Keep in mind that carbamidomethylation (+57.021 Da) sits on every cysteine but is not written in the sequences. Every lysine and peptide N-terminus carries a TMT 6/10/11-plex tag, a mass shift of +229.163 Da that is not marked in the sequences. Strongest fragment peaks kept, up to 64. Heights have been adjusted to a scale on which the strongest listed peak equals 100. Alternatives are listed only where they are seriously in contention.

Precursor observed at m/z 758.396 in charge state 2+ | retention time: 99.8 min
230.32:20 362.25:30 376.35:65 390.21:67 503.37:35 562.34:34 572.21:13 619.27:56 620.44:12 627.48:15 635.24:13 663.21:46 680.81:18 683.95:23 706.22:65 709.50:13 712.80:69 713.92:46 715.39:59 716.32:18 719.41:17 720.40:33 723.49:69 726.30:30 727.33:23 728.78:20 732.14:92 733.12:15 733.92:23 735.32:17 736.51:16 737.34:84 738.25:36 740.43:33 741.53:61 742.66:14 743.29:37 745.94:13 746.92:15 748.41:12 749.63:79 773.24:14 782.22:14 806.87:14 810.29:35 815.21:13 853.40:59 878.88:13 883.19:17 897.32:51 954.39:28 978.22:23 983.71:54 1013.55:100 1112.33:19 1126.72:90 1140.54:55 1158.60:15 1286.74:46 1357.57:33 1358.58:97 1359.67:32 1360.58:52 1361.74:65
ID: CLCFSGWK
Match probability: 99%
Modified residues: only the fixed ones
Formula: C63[13C]8H108N14[15N]2O16S2
Theoretical neutral mass: 1514.7780 Da
Share of listed intensity explained: 38%
Cleavages seen: 7 of 7
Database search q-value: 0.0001
Protein match: Teneurin-3 (Tenm3, Q9WTS6)
Neutral mass: 1514.777 Da
Fragment annotation:
* 376.35 = y(1)
* 562.34 = y(2)
* 619.27 = y(3)
* 706.22 = y(4)
* 853.40 = y(5)
* 1013.55 = y(6)
* 1126.72 = y(7)
* 390.21 = b(1)
* 503.37 = b(2)
* 663.21 = b(3)
* 810.29 = b(4)
* 897.32 = b(5)
* 954.39 = b(6)
* 1140.54 = b(7)
* 362.25 = a(1)
* 635.24 = a(3)
* 749.63 = p-H2O²⁺
* 620.44 = y(3) iso1

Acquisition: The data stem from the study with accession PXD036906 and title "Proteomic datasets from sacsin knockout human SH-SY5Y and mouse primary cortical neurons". The sample originates from Mus musculus. The protease here was trypsin. Fragmentation type: CID. Fragment masses are of low resolution, good to about 0.5 m/z.